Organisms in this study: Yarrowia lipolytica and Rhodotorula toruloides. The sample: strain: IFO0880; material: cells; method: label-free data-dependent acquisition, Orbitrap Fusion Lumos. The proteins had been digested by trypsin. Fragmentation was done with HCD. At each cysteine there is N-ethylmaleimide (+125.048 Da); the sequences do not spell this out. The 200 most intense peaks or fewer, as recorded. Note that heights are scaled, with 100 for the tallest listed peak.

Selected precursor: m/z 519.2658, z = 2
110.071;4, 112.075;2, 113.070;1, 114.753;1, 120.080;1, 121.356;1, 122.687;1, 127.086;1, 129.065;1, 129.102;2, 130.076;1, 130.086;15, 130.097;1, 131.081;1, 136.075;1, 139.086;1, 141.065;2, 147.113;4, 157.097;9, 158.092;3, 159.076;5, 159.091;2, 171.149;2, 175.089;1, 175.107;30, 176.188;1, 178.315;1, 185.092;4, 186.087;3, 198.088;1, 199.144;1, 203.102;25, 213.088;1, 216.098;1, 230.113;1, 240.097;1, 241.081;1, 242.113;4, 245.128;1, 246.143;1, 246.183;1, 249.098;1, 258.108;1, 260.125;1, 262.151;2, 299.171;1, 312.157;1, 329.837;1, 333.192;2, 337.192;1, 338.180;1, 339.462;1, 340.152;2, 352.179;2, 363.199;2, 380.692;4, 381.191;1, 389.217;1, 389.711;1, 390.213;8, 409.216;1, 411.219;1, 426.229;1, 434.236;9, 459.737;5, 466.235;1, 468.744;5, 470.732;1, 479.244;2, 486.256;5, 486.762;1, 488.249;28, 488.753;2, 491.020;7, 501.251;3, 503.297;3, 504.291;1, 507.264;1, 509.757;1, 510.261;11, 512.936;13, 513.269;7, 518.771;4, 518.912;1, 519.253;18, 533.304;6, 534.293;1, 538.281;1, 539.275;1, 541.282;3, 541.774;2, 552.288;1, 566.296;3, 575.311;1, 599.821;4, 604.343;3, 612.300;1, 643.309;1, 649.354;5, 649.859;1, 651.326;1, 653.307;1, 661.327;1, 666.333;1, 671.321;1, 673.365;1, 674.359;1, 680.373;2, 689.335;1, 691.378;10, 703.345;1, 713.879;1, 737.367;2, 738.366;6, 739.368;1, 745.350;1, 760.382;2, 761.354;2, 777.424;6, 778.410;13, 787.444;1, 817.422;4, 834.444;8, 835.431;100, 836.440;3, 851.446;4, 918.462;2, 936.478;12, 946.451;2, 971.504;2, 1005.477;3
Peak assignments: 129.10 y1-H2O, 130.09 y1-NH3, 131.08 internal TG-CO, 141.07 internal TG-H2O, 147.11 y1, 159.08 internal TG, 159.09 immonium W, 175.11 a2, 185.09 b2-H2O, 203.10 b2, 242.11 b3-H2O, 260.13 b3, 333.19 y2, 389.71 y7++, 390.21 y3, 409.22 y8-H2O++, 459.74 y9-H2O++, 468.74 y9++, 503.30 y4, 510.26 precursor-H2O++, 604.34 y5, 673.37 y6-H2O, 691.38 y6, 778.41 y7, 817.42 y8-H2O, 835.43 y8, 836.44 y8 isotope, 918.46 y9-H2O, 936.48 y9
Proposed sequence: TTGSSTLGWK
Reliability: 99%
Molecular formula: C45H72N12O16 | Explained intensity: 52% | Bonds covered: 9 of 9 | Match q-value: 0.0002 | From protein: Proteophosphoglycan 5 (FGENESH: predicted gene_1.325, A0A0K3C4D8) | Position in protein: 318-327 | Taxon: Rhodotorula toruloides | Residues whose order the peaks leave open: none